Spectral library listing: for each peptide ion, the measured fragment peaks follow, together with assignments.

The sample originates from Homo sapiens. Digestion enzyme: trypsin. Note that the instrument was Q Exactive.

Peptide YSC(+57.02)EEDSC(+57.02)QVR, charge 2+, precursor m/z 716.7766
101.076[6]
102.055[8] <E immonium>
105.067[15]
110.072[8]
116.043[8]
119.051[8]
126.057[12]
127.091[7]
129.094[20]
130.075[9]
133.043[44] <C(cam) immonium>
136.076[100] <Y immonium>
147.099[12]
155.084[15]
158.092[6] <y1-NH3>
171.090[6]
173.092[8]
175.119[48] <y1>
178.082[10]
179.049[12]
186.095[9]
199.081[20]
204.101[10]
213.074[12]
223.108[35] <a2>
226.115[11]
227.083[7]
239.106[6]
244.142[21]
248.070[16] <int(SC(+57.02))>
251.106[12] <b2>
252.132[9]
262.086[18] <int(C(+57.02)E-CO)>
270.145[8]
272.146[25]
274.190[9] <y2>
283.153[8]
286.104[7]
290.081[22] <int(C(+57.02)E)>
302.115[6]
339.080[17]
341.217[10]
349.186[11]
367.198[27]
393.124[24] <b3-H2O>
402.246[10] <y3>
415.204[7]
419.125[7] <int(C(+57.02)EE)>
446.242[6]
464.250[17]
561.305[18]
562.303[32]
582.724[7] <y9-H2O++>
591.730[6] <y9++>
643.286[6]
649.305[60] <y5>
699.382[17]
764.335[63] <y6>
875.373[10] <y7-H2O>
893.378[83] <y7>
1004.417[15] <y8-H2O>
1022.421[73] <y8>
1182.454[44] <y9>
1269.484[32] <y10>
ID confidence: confident

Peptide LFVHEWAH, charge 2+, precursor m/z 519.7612
101.073[18]
102.053[8]
110.072[62] <H immonium>
120.081[79] <F immonium>
129.090[19]
130.080[17]
136.076[100]
147.106[20]
156.077[54] <y1>
159.099[12]
167.059[10]
173.118[14]
175.119[15]
187.108[12]
199.151[7]
201.125[8]
209.132[8]
217.130[17]
219.143[6]
225.103[6]
227.121[9]
233.165[30] <a2>
237.135[12]
239.111[8]
240.100[14]
242.150[6]
246.179[10]
249.153[37]
253.098[12]
257.132[13]
261.159[18] <b2>
267.112[10]
277.150[9]
282.153[13]
299.066[24]
300.150[9]
305.153[7]
326.120[7]
340.153[27] <y5++>
352.176[9]
364.126[8]
366.178[8] <int(VHE)>
382.144[12]
383.227[18]
389.681[12] <y6++>
405.215[8]
413.199[11] <y3>
427.190[12]
436.220[33]
453.189[7] <int(HEW)>
498.268[16]
513.303[12]
524.229[14] <y4-H2O>
533.275[6]
542.236[10] <y4>
609.303[9]
623.294[6]
626.264[12]
627.316[22]
679.294[15] <y5>
725.327[8]
774.378[22]
778.362[7] <y6>
871.431[20]
ID confidence: confident

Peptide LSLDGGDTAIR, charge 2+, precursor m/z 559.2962
101.072[2]
102.055[4]
110.072[3]
120.080[5]
125.108[3]
129.095[6]
130.078[3]
136.076[9]
145.070[2]
147.113[3]
155.098[9]
157.116[4]
159.100[2]
166.082[2]
171.110[2]
173.125[56]
175.119[12] <y1>
183.107[14]
185.129[4] <int(AI)>
187.111[3]
198.095[5]
199.175[4]
201.121[42] <b2>
211.133[2]
213.128[2]
215.137[3]
217.095[2]
229.119[9] <int(LD)>
230.075[2] <int(DGG)>
243.128[2]
244.140[3]
271.176[3] <y2-NH3>
286.140[2] <int(LDG)>
288.203[3] <y2>
296.194[7] <b3-H2O>
297.124[18]
310.176[2]
315.135[7]
316.152[5] <int(SLD)>
318.145[3]
345.124[2]
352.162[2]
359.239[3] <y3>
367.198[2]
411.159[4]
429.235[2] <b4>
446.205[2]
460.288[23] <y4>
464.251[27]
499.187[2]
509.180[5]
517.199[2]
575.316[5] <y5>
577.338[2]
632.337[11] <y6>
674.387[18]
689.357[78] <y7>
786.384[8]
804.384[100] <y8>
899.463[3] <y9-H2O>
917.467[43] <y9>
986.488[6] <y10-H2O>
1004.500[38] <y10>
1014.484[4]
ID confidence: confident

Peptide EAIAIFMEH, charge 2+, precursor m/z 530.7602
101.072[8]
102.056[21] <a1>
110.072[69] <H immonium>
115.072[5]
120.081[77] <F immonium>
129.097[29]
130.076[15]
132.087[7]
133.054[6]
136.076[28]
143.118[7]
147.109[17]
155.084[20]
156.079[100] <y1>
157.136[32]
159.086[11]
166.076[7]
171.104[9]
173.095[51] <a2>
175.119[13]
183.102[31]
185.142[43]
187.116[15]
197.129[5]
199.153[7]
201.093[69]
209.140[7]
211.144[6]
213.147[12]
215.137[6]
229.127[11]
233.147[8]
237.136[7]
249.113[18]
251.127[12]
258.123[8]
261.132[18]
267.122[46]
268.172[21]
272.154[7]
279.119[8] <int(FM)>
285.120[39] <y2>
296.161[42] <b3-H2O>
314.172[15] <b3>
332.197[17] <int(AIF)>
339.188[8]
357.233[18]
367.199[16] <b4-H2O>
385.210[5] <b4>
405.213[6]
408.160[8] <int(FME)>
416.160[30] <y3>
479.241[6]
480.704[6]
521.242[5] <int(IFME)>
534.257[6]
563.228[52] <y4>
592.311[7]
600.330[23]
676.312[24] <y5>
747.350[39] <y6>
766.377[9]
828.446[8]
860.436[8] <y7>
ID confidence: confident

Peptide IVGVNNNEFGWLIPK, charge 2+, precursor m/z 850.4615
101.080[10]
102.052[5]
110.072[6]
120.081[30] <F immonium>
126.056[5]
129.093[34]
130.075[13]
136.076[14]
138.056[4]
143.118[5]
147.113[15] <y1>
157.098[6] <int(VG)>
159.092[13] <W immonium>
169.098[4]
171.113[5]
173.114[9]
175.120[5]
183.128[10]
185.163[40] <a2>
187.120[7]
197.129[5]
201.118[21]
211.139[4]
213.153[28]
215.135[8]
217.102[6]
226.156[11] <y2-H2O>
229.123[20]
230.109[6]
242.150[9]
244.166[100] <y2>
262.120[5]
270.180[27] <b3>
279.098[9]
341.247[17]
348.220[7]
357.232[23]
463.252[5]
470.336[5] <y4>
487.254[5]
503.262[4]
524.789[5]
713.435[7] <y6>
746.371[5]
753.349[6]
759.394[5]
840.422[5] <b8>
860.498[7] <y7>
906.475[4]
958.412[4]
989.544[5] <y8>
1005.527[5]
1048.569[24]
1103.595[5] <y9>
1114.504[5]
1134.561[6]
1217.609[5] <y10>
1230.589[5] <b11>
1247.654[8]
1331.672[17] <y11>
1344.675[5]
1346.728[9]
1459.799[4]
1487.746[16] <y13>
ID confidence: confident